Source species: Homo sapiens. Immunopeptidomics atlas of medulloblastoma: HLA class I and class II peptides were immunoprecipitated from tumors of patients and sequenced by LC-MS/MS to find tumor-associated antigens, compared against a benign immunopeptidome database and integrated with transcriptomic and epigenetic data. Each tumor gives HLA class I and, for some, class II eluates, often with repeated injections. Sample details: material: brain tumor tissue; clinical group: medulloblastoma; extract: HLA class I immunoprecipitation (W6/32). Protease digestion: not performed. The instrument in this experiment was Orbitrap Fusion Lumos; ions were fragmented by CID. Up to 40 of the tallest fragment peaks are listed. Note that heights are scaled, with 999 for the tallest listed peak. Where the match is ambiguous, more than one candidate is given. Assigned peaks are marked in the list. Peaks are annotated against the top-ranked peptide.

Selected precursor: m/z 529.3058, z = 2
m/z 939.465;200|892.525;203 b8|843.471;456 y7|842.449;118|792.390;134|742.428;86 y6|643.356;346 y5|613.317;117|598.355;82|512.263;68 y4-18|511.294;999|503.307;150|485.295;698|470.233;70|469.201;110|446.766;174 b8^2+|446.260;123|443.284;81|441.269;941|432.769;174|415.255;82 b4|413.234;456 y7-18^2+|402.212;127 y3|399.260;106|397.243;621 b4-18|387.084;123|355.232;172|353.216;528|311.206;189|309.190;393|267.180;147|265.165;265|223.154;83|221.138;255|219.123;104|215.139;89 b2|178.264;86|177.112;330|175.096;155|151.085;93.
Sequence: ITTVIQHVF
Probability: 99%
Could also be: none found
Theoretical neutral mass: 1056.5968 Da; Precursor error: +0.3 ppm; Intensity explained: 28%; Backbone bonds with an ion: 5 of 8; Source protein: Centromere protein H (CENPH, Q9H3R5); Position in protein: 208-216; Organism: Homo sapiens; Residues the ladder does not order: I1-T2, I5-Q6, H7-V8